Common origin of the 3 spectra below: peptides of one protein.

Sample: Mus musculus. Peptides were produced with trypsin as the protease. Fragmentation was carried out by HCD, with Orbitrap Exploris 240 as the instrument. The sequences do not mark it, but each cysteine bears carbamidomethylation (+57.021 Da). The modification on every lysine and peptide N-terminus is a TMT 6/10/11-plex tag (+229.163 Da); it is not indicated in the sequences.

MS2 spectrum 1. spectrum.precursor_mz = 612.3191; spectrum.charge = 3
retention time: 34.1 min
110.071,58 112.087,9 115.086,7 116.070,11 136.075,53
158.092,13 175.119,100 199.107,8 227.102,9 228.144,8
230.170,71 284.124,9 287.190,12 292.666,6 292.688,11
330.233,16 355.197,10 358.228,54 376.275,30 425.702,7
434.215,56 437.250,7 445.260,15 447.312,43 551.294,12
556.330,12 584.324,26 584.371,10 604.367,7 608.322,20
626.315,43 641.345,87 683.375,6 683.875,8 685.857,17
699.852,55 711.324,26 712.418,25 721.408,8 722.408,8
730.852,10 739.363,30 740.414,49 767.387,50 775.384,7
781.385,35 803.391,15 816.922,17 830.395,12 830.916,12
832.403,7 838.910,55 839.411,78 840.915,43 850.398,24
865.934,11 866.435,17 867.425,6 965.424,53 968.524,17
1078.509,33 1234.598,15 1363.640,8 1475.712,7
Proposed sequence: GAPEGVIDRCNYVR
Estimated confidence: confident
Ion assignments: imm. R-NH3 112.087, imm. Y 136.075, y1-NH3 158.092, y1 175.119, int PE-CO 199.107, int PE 227.102, intact tag 230.170, int PEG 284.124, b1 287.190, a2 330.233, b2 358.228, y6-NH3^2 425.702, y6^2 434.215, y3 437.250, y4 551.294, a4 556.330, b4 584.324, y10^2 626.315, b5 641.345, b11^2 699.852, y5 711.324, a6 712.418, b6-H2O 722.408, y12-NH3^2 730.852, y12^2 739.363, b6 740.414, b12^2 781.385, b13^2 830.916, y6-NH3 850.398, y6 867.425, y7-NH3 965.424, b8 968.524, y8-NH3 1078.509, y10-NH3 1234.598, y11-NH3 1363.640

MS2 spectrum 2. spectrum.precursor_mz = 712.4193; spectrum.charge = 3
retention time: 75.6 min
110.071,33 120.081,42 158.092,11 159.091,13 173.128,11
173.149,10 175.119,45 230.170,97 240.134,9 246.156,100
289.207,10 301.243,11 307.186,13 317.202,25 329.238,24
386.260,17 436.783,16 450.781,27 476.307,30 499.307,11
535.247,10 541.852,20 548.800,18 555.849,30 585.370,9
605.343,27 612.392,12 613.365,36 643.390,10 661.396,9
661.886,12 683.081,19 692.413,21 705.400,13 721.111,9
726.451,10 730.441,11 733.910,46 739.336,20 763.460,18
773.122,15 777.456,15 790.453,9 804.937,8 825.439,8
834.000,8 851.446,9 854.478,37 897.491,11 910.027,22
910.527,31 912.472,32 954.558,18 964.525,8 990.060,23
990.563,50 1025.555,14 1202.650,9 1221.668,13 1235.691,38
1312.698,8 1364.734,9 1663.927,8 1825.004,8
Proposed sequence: SPKEPLISGWLFFR
Estimated confidence: confident
Ion assignments: imm. F 120.081, y1-NH3 158.092, imm. W 159.091, y1 175.119, intact tag 230.170, a1 289.207, b1 317.202, b3^2 386.260, b4^2 450.781, b5^2 499.307, b6^2 555.849, b7^2 612.392, b10^2 777.456, y6 825.439, b11^2 834.000, y13^2 910.027, y13^2 13C 910.527, y7 912.472, y8 1025.555, y10 1235.691, y11 1364.734

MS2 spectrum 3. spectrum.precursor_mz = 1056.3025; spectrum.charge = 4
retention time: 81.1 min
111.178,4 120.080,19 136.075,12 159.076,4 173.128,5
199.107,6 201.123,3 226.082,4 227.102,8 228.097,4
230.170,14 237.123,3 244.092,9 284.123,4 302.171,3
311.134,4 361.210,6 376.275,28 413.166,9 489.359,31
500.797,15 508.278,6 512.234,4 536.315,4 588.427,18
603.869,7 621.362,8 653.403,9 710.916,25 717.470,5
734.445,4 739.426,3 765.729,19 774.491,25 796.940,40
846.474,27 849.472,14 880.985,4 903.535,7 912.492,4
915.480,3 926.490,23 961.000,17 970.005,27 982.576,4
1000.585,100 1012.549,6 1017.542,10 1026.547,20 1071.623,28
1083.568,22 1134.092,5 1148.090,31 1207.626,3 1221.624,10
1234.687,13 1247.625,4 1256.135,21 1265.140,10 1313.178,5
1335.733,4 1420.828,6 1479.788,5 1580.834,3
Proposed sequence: MFIIDKVDGDVCSLNEFSITGSTYAPEGEVLK
Estimated confidence: confident
Ion assignments: imm. F 120.080, imm. Y 136.075, int TG 159.076, int SL-CO 173.128, int PE-CO 199.107, int SL 201.123, int NE-H2O 226.082, int PE 227.102, intact tag 230.170, int NE 244.092, int PEG 284.123, int SIT 302.171, b1 361.210, y1 376.275, int PEGE 413.166, y2 489.359, y7^2 500.797, b2 508.278, int PEGEV 512.234, y8^2 536.315, y3 588.427, b6^2 603.869, b3 621.362, b7^2 653.403, b8^2 710.916, y4 717.470, b4 734.445, b9^2 739.426, y5 774.491, b10^2 796.940, b11^2 846.474, b5 849.472, y6 903.535, b12^2 926.490, b13-H2O^2 961.000, b13^2 970.005, y7-H2O 982.576, y7 1000.585, b14-H2O^2 1017.542, b14^2 1026.547, y8 1071.623, b15^2 1083.568, y19-NH3^2 1134.092, b16^2 1148.090, b17^2 1221.624, y9 1234.687, b18-H2O^2 1256.135, b18^2 1265.140, b19-NH3^2 1313.178, y10 1335.733, b8 1420.828, y12 1479.788, y13 1580.834

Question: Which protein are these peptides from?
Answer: Sarcoplasmic/endoplasmic reticulum calcium ATPase 1 (Atp2a1, Q8R429).

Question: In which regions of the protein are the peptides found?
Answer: MFIIDKVDGDVCSLNEFSITGSTYAPEGEVLK (366-397), GAPEGVIDRCNYVR (516-529), SPKEPLISGWLFFR (823-836).

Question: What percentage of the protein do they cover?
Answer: The peptides include 60 of the 994 residues of the protein (6%).